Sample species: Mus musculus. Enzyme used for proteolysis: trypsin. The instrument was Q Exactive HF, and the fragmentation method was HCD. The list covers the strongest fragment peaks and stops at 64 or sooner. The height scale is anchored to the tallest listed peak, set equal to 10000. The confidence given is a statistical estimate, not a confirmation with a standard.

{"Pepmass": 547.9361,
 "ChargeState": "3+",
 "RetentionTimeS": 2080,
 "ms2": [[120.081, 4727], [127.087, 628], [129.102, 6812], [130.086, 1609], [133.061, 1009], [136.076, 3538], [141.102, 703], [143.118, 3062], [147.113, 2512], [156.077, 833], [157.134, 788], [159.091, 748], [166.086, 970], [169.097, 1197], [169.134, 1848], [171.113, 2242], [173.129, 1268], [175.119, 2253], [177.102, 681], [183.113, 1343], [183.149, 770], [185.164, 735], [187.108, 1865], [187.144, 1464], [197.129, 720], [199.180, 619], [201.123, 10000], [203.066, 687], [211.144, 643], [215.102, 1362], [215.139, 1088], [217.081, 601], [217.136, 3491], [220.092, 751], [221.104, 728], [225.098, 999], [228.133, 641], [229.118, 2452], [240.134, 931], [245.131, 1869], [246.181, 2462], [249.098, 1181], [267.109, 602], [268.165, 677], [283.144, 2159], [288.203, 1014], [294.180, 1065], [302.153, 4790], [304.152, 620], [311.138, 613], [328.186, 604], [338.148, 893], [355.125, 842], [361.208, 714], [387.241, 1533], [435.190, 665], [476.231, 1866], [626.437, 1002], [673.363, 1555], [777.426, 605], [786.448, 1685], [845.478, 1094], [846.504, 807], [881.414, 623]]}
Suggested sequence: DLLSHEDAATLN[+0.9840]DVK
P(correct): 0.85
Other candidates: other 0.15
Modifications: deamidation on N12; Monoisotopic mass: 1640.7893 Da; Error: -1.7 ppm; Bond coverage: 5 of 14; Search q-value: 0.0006; Source protein: Calcium uniporter protein, mitochondrial (Mcu, Q3UMR5); Species: Mus musculus
Assigned peaks:
129.102  y1-H2O
130.086  y1-NH3
147.113  y1
201.123  a2
229.118  b2
246.181  y2
361.208  y3
476.231  y4